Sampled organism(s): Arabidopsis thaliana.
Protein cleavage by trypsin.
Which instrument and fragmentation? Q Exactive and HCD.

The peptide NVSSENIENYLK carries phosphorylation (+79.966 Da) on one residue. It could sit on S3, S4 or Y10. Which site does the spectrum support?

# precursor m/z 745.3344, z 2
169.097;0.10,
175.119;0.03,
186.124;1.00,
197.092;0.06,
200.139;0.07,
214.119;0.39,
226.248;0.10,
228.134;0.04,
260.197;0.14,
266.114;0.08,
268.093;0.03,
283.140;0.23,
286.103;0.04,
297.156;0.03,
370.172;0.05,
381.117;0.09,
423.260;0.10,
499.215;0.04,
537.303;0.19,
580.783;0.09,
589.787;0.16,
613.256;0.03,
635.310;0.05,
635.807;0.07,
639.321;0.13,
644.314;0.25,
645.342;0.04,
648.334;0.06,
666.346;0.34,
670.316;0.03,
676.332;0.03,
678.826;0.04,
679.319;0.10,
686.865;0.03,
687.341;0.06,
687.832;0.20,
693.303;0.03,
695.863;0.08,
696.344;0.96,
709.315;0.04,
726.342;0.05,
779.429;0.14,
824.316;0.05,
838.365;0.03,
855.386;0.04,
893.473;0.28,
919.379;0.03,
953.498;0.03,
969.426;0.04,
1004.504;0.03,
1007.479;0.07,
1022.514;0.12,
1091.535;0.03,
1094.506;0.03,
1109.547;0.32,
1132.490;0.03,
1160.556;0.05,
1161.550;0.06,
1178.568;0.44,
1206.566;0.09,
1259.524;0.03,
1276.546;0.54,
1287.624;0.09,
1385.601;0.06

The fragment evidence, b3+ at 381.117 and y9+ at 1109.547, agrees with S3 but not with S4. For y5+ at 666.346, y7+ at 893.473 and y9+ at 1109.547, S3 gives a match and placement on Y10 gives none. It is on S3, making the peptide NVS[Phospho]SENIENYLK.

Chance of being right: 99%
Labelled peaks: {"a2+": 186.124, "b2-NH3+": 197.092, "internal NI-CO": 200.139, "b2+": 214.119, "internal NI": 228.134, "y2+": 260.197, "b3-H3PO4+": 283.140, "b4-H3PO4+": 370.172, "b3+": 381.117, "y3+": 423.260, "b5-H3PO4+": 499.215, "y4+": 537.303, "y10-H3PO4++": 589.787, "b6-H3PO4+": 613.256, "y11-H3PO4++": 639.321, "y5-H2O+": 648.334, "y5+": 666.346, "precursor-H3PO4++": 696.344, "b7-H3PO4+": 726.342, "y6+": 779.429, "b7+": 824.316, "b8-H3PO4+": 855.386, "y7+": 893.473, "b9-H3PO4+": 969.426, "y8-H2O+": 1004.504, "y8+": 1022.514, "y9-H2O+": 1091.535, "y9+": 1109.547, "b10-H3PO4+": 1132.490, "y10-H3PO4+": 1178.568, "y10-NH3+": 1259.524, "y10+": 1276.546}